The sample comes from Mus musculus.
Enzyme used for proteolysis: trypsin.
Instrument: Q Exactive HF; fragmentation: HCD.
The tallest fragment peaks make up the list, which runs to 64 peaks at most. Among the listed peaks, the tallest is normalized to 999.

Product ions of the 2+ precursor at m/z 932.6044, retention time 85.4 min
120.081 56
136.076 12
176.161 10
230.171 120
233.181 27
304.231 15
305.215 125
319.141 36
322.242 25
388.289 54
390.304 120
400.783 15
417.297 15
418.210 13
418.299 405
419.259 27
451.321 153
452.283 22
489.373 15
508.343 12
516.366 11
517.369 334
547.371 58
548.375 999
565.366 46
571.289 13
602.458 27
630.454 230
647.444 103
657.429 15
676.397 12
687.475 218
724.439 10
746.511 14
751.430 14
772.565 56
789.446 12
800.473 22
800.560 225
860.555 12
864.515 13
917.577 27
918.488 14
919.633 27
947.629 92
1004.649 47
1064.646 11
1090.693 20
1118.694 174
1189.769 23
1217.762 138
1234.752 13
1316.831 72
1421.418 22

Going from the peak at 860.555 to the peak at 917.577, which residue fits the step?
The interval measures 57.022 and matches glycine (G), residue mass 57.021.

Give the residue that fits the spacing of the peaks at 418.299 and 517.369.
Gap 99.070: valine (V), residue mass 99.068.

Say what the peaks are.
{"451.321": "y1", "548.375": "y2", "647.444": "y3", "746.511": "y4", "860.555": "y5", "917.577": "y6", "1064.646": "y7", "1234.752": "y9", "418.299": "b1", "517.369": "b2", "630.454": "b3", "687.475": "b4", "800.560": "b5", "947.629": "b6", "1004.649": "b7", "1118.694": "b8", "1217.762": "b9", "1316.831": "b10", "390.304": "a1", "489.373": "a2", "602.458": "a3", "772.565": "a5", "919.633": "a6", "1090.693": "a8", "1189.769": "a9", "319.141": "int. FGN", "418.210": "int. FGNV", "120.081": "immonium F", "305.215": "intact tag"}

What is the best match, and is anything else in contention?
(tmtpro)-IVIGLFGNVVPK(tmtpro)
Confidence: 99%

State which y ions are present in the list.
y1, y2, y3, y4, y5, y6, y7 and y9.

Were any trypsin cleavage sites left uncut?
None present.